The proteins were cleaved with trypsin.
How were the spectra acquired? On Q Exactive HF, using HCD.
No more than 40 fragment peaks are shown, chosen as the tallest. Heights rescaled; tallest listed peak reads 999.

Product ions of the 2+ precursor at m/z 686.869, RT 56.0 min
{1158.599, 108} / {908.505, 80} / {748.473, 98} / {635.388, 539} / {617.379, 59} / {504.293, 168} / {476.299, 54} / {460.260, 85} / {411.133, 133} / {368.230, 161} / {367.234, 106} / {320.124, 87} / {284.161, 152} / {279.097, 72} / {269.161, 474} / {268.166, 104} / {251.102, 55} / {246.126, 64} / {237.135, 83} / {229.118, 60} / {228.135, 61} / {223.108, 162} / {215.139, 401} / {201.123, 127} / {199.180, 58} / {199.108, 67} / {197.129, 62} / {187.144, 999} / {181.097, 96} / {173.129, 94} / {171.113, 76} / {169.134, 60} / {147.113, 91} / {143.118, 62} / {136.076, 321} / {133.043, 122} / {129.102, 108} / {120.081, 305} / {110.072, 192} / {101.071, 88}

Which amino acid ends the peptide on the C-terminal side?
L/I, leucine or isoleucine.

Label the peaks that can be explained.
269.16 is y2 +HI, 368.23 is y3 +V, 635.39 is y6 +PGI, 748.47 is y7 +L, 908.51 is y8 +C[+57.0215], 1158.60 is y10 +SY, 215.14 is b2 +TL, 197.13 is b2-H2O, 284.16 is b3-H2O, 187.14 is a2, 143.12 is int GI-CO, 171.11 is int GI, 173.13 is int LS-CO, 201.12 is int LS, 223.11 is int SY-CO, 237.14 is int VH, 251.10 is int SY, 268.17 is int LPG, 367.23 is int PGIV, 411.13 is int SYC[+57.0215], 504.29 is int PGIVH, 110.07 is imm. H, 133.04 is imm. C(cam), 136.08 is imm. Y

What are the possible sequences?
* TLSYC[+57.0215]LPGIVHI	99%

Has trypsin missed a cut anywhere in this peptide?
Zero.

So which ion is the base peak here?
At m/z 187.144: a2, corresponding to the first 2 residues (TL), charge 1+, minus CO.

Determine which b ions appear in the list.
b2.